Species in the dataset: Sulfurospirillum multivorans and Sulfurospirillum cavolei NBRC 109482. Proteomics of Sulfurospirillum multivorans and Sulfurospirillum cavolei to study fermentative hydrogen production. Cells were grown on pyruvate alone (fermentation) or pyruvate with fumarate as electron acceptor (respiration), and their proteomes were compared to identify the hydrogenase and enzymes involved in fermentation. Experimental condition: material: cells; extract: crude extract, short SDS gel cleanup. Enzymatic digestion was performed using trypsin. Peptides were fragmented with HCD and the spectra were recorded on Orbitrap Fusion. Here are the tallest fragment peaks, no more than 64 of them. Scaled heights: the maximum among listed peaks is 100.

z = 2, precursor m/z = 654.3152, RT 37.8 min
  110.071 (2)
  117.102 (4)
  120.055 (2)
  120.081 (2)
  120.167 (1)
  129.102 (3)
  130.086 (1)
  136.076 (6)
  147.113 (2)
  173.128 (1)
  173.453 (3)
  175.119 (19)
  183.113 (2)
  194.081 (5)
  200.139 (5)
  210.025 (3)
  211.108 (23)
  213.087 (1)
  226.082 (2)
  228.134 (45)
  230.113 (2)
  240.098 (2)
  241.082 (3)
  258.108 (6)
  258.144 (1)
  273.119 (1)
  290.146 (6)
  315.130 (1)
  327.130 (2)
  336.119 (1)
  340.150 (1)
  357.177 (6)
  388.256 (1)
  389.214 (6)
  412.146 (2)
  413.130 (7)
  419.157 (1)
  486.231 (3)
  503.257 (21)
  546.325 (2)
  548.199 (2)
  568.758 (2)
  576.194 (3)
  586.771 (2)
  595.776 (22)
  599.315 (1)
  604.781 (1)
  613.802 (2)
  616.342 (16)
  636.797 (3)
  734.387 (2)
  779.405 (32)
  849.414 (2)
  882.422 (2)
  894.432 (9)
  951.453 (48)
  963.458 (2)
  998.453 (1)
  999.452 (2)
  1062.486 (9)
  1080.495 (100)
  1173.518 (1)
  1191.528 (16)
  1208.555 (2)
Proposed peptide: VQEGDYLNVDR, high, 99%
PTMs: none
Precursor error: +0.4 ppm
Matched intensity: 84%
Cleavages seen: 10 of 10
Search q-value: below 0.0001
Measured neutral mass: 1306.616 Da
Marked peaks:
175.12  y1
290.15  y2
389.21  y3
503.26  y4
616.34  y5
779.41  y6
894.43  y7
951.45  y8
1080.50  y9
1208.56  y10
604.78  y10 2+
228.13  b2
357.18  b3
273.12  y2-NH3
486.23  y4-NH3
599.32  y5-NH3
1062.49  y9-H2O
1191.53  y10-NH3
595.78  y10-H2O 2+
211.11  b2-NH3
340.15  b3-NH3
200.14  a2
230.11  int QE-CO
240.10  int QE-H2O
258.11  int QE
315.13  int QEG
336.12  int GDY
136.08  immonium Y